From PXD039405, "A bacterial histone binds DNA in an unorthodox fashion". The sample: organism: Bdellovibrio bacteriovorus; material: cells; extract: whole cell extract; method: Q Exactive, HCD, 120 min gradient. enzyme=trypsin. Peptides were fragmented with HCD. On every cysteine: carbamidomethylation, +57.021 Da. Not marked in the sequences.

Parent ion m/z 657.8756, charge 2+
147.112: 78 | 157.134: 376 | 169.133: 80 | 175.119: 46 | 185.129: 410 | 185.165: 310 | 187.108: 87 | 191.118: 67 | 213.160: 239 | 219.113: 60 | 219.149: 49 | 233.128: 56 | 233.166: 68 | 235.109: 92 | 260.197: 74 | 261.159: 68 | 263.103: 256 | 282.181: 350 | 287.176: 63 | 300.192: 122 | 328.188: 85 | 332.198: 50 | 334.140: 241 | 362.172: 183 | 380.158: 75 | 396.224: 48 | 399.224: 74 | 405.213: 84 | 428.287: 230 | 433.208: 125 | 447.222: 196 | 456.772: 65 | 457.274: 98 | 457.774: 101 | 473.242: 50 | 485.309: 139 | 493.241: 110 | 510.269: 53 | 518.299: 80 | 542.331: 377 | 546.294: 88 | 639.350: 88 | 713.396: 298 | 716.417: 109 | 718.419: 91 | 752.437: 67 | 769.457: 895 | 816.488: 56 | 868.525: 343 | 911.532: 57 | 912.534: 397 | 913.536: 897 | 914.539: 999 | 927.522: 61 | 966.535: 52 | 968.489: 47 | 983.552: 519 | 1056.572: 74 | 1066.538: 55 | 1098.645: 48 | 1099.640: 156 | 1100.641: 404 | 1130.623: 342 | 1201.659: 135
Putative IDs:
  LAFDVINGGPALK: almost certain
Modified residues: none; Molecular formula: C61H99N15O17; Calculated monoisotopic mass: 1313.7343 Da; Share of listed intensity explained: 47%; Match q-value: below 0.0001; Protein: DUF1343 domain-containing protein (B9G79_17535, A0A1Z3NCQ0); Protein positions: 351-363
Labelled peaks: {"147.112": "y1", "157.134": "a2", "185.129": "b2", "260.197": "y2", "282.181": "internal PAL", "328.188": "internal DVI", "332.198": "b3", "334.140": "internal AFD", "362.172": "internal FDV", "428.287": "y4", "433.208": "internal AFDV", "447.222": "b4", "485.309": "y5", "518.299": "a5", "542.331": "y6", "546.294": "b5", "639.350": "y7-NH3", "752.437": "y8-NH3", "769.457": "y8", "868.525": "y9", "966.535": "y10-NH3", "983.552": "y10", "1130.623": "y11", "1201.659": "y12"}